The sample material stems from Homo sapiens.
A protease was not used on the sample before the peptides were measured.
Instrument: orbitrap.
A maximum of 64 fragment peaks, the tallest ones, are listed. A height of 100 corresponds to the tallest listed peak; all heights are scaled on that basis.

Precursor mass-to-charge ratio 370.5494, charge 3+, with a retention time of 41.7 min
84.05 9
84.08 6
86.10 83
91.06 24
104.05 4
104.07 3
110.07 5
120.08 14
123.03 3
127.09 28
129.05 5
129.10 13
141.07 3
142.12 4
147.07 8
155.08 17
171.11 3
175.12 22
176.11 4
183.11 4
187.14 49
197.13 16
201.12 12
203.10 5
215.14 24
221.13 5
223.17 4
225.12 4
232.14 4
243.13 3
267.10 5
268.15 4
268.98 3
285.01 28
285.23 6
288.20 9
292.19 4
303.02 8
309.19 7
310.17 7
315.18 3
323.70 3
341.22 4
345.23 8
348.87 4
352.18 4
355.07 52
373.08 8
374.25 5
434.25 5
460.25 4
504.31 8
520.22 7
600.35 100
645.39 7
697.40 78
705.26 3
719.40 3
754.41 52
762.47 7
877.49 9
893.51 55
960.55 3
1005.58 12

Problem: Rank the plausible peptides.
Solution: ELLGPPEAKR (prob. 0.98)

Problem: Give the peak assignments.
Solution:
600.35  y(5)
86.10  imm L/I
697.40  y(6)
754.41  y(7)
127.09  internal-GP-28
215.14  a(2)
175.12  y(1)
155.08  internal-GP
84.05  imm E-18
84.08  imm K-17
374.25  y(3)
434.25  y(8)^2
225.12  b(2)-18
171.11  internal-LG
243.13  b(2)